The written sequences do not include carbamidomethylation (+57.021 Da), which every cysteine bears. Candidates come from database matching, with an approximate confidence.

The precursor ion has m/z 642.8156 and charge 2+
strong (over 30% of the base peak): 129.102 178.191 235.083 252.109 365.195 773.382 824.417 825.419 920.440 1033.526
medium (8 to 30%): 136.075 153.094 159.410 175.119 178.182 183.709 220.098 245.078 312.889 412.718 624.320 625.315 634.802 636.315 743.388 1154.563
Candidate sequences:
1) NHIFHTSCLR | 0.99
Modified residues: only the fixed ones
Elemental formula: C55H85N19O15S
Calculated mass: 1283.6193 Da
Error: -2.1 ppm
Matched intensity: 49%
From protein: E3 ubiquitin-protein ligase synoviolin (SYVN1, Q86TM6)
Position in protein: 308-317
Observed mass: 1283.617 Da
Peptide ends: one end was not made by the enzyme
Ion assignments: y1+ (175.119); b2-NH3+ (235.083); b2+ (252.109); b3+ (365.195); y5+ (636.315); y6+ (773.382); y7+ (920.440); y8+ (1033.526)

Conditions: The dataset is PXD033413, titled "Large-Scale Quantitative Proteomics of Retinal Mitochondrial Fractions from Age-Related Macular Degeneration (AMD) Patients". The specimen is from Homo sapiens. Sample conditions: material: retinal pigment epithelium, organelle-enriched fraction; clinical group: early AMD (Minnesota Grading System stage 2). Peptides were generated by digestion with trypsin. Spectra were acquired on Orbitrap Fusion Lumos.